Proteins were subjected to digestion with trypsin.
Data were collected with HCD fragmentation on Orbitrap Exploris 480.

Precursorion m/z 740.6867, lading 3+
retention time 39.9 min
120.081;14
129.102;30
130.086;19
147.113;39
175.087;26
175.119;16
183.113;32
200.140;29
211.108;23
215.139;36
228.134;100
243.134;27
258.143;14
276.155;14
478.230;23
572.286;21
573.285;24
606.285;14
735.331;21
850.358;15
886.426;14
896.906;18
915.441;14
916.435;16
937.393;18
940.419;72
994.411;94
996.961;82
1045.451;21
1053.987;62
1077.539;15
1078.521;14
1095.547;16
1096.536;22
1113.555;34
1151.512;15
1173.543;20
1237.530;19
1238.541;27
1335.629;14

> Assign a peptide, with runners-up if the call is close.
1) INLSTRPDESIGSDEQW(+15.99)EK (prob. 90%)

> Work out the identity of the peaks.
147.113 (y1), 276.155 (y2), 478.230 (y3), 606.285 (y4), 735.331 (y5), 850.358 (y6), 937.393 (y7), 994.411 (y8), 896.906 (y15++), 940.419 (y16++), 996.961 (y17++), 1053.987 (y18++), 228.134 (b2), 1113.555 (b10), 129.102 (y1-H2O), 130.086 (y1-NH3), 258.143 (y2-H2O), 211.108 (b2-NH3), 1095.547 (b10-H2O), 1096.536 (b10-NH3), 200.140 (a2)

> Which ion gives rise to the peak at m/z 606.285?
m/z 606.285 is assigned as y4, that is, the last 4 residues (QWEK), charge 1+.

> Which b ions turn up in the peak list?
b2 and b10.

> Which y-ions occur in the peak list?
y1, y2, y3, y4, y5, y6, y7, y8, y15, y16, y17 and y18.

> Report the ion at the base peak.
That's b2 at m/z 228.134, in other words the first 2 residues (IN), charge 1+.